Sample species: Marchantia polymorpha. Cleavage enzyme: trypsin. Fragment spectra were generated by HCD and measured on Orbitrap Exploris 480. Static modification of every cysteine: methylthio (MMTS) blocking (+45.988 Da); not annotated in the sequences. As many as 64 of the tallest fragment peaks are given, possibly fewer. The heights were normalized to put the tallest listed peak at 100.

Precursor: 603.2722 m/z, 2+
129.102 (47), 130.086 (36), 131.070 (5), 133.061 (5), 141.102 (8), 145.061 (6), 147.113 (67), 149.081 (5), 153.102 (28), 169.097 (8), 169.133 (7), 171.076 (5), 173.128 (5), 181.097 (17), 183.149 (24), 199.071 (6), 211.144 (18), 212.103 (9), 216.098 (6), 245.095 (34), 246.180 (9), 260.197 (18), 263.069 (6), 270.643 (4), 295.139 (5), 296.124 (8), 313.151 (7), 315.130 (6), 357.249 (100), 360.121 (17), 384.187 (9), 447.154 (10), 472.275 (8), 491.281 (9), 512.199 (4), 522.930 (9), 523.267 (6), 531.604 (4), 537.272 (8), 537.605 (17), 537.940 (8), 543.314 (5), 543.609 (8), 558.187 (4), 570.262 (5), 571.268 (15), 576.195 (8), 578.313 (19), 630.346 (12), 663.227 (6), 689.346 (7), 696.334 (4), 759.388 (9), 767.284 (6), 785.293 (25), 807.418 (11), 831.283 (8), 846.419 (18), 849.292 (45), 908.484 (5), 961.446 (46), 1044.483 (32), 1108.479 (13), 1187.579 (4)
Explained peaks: 129.102 y1-H2O, 130.086 y1-NH3, 147.113 y1, 181.097 b2-CH4SO, 183.149 internal PL-CO, 211.144 internal PL, 245.095 b2, 260.197 y2, 263.069 internal M(+15.99)D, 296.124 b3-CH4SO, 357.249 y3, 360.121 b3, 447.154 b4, 472.275 y4, 512.199 b5-CH4SO, 543.314 y5, 558.187 b5-H2O, 571.268 p-CH4SO++, 576.195 b5, 630.346 y6, 663.227 b6, 759.388 y7, 785.293 b8-CH4SO, 831.283 b8-H2O, 846.419 y8, 849.292 b8, 961.446 y9, 1044.483 y10-CH4SO, 1108.479 y10
Assignment: PM(+15.99)DSESADPLK (confidence 99%)
Modifications: oxidation on M2; Monoisotopic mass: 1204.5282 Da; Error: +1.4 ppm; Explained intensity: 71%; Bonds covered: 10 of 10; Observed mass: 1204.530 Da